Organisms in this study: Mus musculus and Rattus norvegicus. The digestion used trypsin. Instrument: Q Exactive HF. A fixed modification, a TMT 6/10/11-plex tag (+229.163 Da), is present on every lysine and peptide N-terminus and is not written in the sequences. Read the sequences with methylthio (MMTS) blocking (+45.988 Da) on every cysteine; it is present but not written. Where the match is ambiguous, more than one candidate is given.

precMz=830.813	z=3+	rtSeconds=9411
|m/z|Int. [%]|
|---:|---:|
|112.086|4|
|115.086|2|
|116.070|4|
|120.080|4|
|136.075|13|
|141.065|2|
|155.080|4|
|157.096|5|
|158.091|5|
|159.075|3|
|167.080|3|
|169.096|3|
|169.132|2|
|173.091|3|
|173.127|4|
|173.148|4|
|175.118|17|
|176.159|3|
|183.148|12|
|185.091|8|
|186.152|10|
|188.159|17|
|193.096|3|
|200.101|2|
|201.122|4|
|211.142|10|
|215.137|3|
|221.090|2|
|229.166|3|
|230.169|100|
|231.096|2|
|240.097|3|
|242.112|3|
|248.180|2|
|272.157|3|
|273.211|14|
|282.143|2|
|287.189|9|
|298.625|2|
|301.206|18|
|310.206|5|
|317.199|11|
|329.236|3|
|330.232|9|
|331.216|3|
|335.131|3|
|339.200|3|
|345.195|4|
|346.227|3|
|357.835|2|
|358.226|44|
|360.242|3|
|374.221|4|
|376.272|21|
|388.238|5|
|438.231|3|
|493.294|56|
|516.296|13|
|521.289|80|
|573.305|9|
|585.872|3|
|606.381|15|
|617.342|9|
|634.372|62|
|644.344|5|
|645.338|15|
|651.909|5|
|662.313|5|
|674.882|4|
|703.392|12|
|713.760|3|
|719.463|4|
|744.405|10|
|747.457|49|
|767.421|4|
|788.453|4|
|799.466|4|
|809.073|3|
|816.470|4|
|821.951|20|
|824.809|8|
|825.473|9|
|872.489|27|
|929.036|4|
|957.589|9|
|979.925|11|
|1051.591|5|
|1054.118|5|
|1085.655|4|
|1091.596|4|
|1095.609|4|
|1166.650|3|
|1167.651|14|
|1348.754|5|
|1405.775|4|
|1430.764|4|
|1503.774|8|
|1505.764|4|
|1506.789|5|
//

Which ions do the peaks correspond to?
y1+ at 376.272, y3++ at 310.206, y7+ at 1051.591, y10+ at 1348.754, y10++ at 674.882, y11+ at 1405.775, y11++ at 703.392, y12++ at 767.421, y14++ at 872.489, y15++ at 929.036, y18++ at 1095.609, b1+ at 301.206, b2+ at 358.226, b3+ at 521.289, b4+ at 634.372, b5+ at 747.457, b7+ at 957.589, b8+ at 1085.655, a1+ at 273.211, a2+ at 330.232, a3+ at 493.294, a4+ at 606.381, a5+ at 719.463, precursor-H2O+++ at 824.809, int(GP) at 155.080, int(PS-CO) at 157.096, int(PS-H2O) at 167.080, int(SL-CO) at 173.127, int(IP-CO) at 183.148, int(PS) at 185.091, int(GY-CO) at 193.096, int(SL) at 201.122, int(IP) at 211.142, int(LT) at 215.137, int(GY) at 221.090, int(TE) at 231.096, int(GPS) at 242.112, int(PLQ) at 339.200, Imm-R-NH3 at 112.086, Imm-Y at 136.075, intact tag at 230.169

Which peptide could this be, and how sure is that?
AGYIIPLQGPSLTTTESRK
Match probability: 99%
Other candidates: -

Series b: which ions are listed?
b1, b2, b3, b4, b5, b7 and b8.

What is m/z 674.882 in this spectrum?
m/z 674.882 is identified as y10++, representing the last 10 residues (PSLTTTESRK), charge 2+.

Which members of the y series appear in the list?
y1, y3, y7, y10, y11, y12, y14, y15 and y18.